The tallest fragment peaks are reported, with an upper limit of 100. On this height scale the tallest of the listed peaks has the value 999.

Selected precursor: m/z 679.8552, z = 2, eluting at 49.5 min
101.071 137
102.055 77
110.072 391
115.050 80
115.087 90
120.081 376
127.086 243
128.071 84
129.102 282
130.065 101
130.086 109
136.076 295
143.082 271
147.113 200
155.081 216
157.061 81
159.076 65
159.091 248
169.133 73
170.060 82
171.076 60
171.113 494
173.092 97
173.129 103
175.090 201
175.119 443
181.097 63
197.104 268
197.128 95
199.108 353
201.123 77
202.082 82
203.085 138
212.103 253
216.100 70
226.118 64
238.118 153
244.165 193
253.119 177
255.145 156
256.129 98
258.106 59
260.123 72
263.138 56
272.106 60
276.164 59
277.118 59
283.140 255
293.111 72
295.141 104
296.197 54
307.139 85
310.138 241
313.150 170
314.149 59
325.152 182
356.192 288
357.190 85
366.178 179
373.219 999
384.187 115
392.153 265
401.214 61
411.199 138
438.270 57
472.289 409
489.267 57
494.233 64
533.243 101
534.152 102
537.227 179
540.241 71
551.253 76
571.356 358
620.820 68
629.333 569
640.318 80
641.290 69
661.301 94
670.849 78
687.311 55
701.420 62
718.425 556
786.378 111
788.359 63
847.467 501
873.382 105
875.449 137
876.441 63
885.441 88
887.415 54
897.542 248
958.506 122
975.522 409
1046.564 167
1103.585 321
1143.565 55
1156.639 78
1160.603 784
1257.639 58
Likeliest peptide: TPGGAQEFVVPTR, firm
Modifications: none
Monoisotopic mass: 1357.6990 Da
Intensity explained: 59%
Backbone bonds with an ion: 12 of 12
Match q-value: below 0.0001
Protein match: Aspartyl-tRNA synthetase, mitochondrial, isoform D (AspRS-m, M9PDL2)
Position in protein: 631-643
Observed mass: 1357.696 Da
Residues the ladder does not order: none
Assignments:
mz,ion
175.119,y1
276.164,y2
373.219,y3
472.289,y4
571.356,y5
718.425,y6
847.467,y7
975.522,y8
1046.564,y9
1103.585,y10
1160.603,y11
629.333,y12^2
199.108,b2
256.129,b3
313.150,b4
384.187,b5
641.290,b7
788.359,b8
356.192,y3-NH3
958.506,y8-NH3
620.820,y12-NH3^2
181.097,b2-H2O
238.118,b3-H2O
295.141,b4-H2O
366.178,b5-H2O
494.233,b6-H2O
171.113,a2
670.849,precursor-H2O^2
115.050,int GG
127.086,int PG-CO
155.081,int PG
169.133,int VP-CO
197.128,int VP
212.103,int PGG
258.106,int QE
277.118,int EF
283.140,int PGGA
296.197,int VVP
411.199,int PGGAQ
540.241,int PGGAQE
101.071,imm(Q)
102.055,imm(E)
120.081,imm(F)

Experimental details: Species: Drosophila melanogaster. Protein cleavage by trypsin. Fragmentation was carried out by HCD, with Q Exactive as the instrument.